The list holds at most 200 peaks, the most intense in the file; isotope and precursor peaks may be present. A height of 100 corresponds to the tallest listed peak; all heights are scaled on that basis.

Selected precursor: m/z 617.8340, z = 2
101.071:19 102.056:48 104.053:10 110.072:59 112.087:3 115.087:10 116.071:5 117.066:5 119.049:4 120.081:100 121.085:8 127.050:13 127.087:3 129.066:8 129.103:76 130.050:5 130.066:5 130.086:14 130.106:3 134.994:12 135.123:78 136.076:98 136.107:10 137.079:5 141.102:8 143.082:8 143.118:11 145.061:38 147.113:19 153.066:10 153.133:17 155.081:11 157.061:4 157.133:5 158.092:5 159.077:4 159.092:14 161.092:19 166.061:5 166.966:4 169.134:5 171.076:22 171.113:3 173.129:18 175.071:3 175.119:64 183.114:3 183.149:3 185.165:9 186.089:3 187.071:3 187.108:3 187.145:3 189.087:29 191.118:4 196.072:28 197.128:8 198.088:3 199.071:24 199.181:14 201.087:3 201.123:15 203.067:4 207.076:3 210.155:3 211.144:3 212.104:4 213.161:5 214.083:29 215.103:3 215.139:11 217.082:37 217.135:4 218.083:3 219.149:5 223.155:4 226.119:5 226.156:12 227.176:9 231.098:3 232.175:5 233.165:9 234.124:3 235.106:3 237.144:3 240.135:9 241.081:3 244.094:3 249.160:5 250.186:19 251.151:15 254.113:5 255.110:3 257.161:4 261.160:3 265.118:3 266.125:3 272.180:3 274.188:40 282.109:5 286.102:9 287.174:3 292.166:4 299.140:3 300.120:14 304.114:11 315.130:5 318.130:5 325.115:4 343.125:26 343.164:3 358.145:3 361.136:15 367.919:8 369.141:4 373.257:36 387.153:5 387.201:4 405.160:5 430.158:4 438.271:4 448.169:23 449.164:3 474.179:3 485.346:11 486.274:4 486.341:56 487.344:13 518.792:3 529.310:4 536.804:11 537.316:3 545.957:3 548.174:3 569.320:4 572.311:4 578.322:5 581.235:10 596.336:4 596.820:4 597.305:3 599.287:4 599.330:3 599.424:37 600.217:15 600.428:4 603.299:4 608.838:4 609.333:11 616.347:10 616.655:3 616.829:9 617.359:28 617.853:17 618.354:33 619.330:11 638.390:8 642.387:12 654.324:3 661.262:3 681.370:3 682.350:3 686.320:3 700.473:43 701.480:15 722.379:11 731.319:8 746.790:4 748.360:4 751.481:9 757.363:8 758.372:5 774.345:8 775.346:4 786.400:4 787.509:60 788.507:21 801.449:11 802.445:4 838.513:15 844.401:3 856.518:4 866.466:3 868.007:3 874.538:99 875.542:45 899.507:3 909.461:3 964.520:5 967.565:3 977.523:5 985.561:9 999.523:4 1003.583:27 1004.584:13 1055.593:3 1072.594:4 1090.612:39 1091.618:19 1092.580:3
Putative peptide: [Carbamyl]-TSESSTILVVR [99%]
Modified residues: carbamylation on the N-terminus | Formula: C51H91N15O20 | Matched intensity: 37% | Measured neutral mass: 1233.653 Da
Peak identities: 175.119 (y1); 274.188 (y2); 373.257 (y3); 486.341 (y4); 599.424 (y5); 700.473 (y6); 787.509 (y7); 874.538 (y8); 1003.583 (y9); 1090.612 (y10); 145.061 (b1); 361.136 (b3); 448.169 (b4); 158.092 (y1-NH3); 257.161 (y2-NH3); 856.518 (y8-H2O); 985.561 (y9-H2O); 1072.594 (y10-H2O); 536.804 (y10-H2O++); 214.083 (b2-H2O); 343.125 (b3-H2O); 430.158 (b4-H2O); 731.319 (b7-H2O); 844.401 (b8-H2O); 117.066 (a1); 608.838 (p-H2O++); 286.102 (int. SES-H2O); 304.114 (int. SES); 405.160 (int. ESST); 102.056 (immonium E); 112.087 (immonium R-NH3); 487.344 (y4 M+1); 600.428 (y5 M+1); 701.480 (y6 M+1); 788.507 (y7 M+1); 875.542 (y8 M+1); 1004.584 (y9 M+1); 1091.618 (y10 M+1)

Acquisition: Source species: Homo sapiens. Proteomic profiling of the brain-metastatic breast cancer cell line 231-BR, looking for biomarkers and therapeutic targets of brain metastasis. The runs appear to be fractions or samples (S1-S4) with replicate injections. Proteolysis: trypsin. Fragmentation = HCD.